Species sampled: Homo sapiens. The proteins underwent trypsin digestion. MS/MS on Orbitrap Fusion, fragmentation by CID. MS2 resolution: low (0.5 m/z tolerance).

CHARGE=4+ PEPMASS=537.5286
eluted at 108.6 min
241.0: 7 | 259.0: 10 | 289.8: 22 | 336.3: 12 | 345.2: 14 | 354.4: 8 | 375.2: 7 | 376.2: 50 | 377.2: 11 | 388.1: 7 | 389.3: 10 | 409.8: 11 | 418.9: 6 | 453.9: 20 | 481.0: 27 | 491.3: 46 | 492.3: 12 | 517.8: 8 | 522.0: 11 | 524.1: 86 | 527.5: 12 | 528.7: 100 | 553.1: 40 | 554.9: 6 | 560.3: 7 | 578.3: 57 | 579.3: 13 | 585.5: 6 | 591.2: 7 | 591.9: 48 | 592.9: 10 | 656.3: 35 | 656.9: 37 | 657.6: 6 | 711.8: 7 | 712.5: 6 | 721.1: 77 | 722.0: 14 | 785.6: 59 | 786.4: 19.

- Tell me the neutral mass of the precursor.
  The expression (m/z − 1.00728) × 4 evaluates to 2146.085 Da.

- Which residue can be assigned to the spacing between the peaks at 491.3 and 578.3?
  The separation is 87.0, consistent with serine (S) at residue mass 87.0.

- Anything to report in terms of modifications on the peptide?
  Yes. The peptide carries the following: a TMT 6/10/11-plex tag on the N-terminus and a TMT 6/10/11-plex tag on K14.

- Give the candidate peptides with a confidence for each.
  [+229.1629]-HTPLVEFEEEESDK[+229.1629] (prob. 0.99)

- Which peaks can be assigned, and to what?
  289.8 (y3 2+); 354.4 (y4 2+); 376.2 (y1); 377.2 (y1 isotope); 389.3 (b5 2+); 418.9 (y5 2+); 453.9 (b6 2+); 491.3 (y2); 492.3 (y2 isotope); 527.5 (b7 2+); 560.3 (y3-H2O); 578.3 (y3); 579.3 (y3 isotope); 591.9 (b8 2+); 656.3 (b9 2+); 721.1 (b10 2+); 785.6 (b11 2+)

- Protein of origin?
  Methylcrotonoyl-CoA carboxylase subunit alpha, mitochondrial (MCCC1, Q96RQ3), residues 708 to 721.

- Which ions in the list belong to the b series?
  b5, b6, b7, b8, b9, b10 and b11.

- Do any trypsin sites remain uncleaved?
  None present.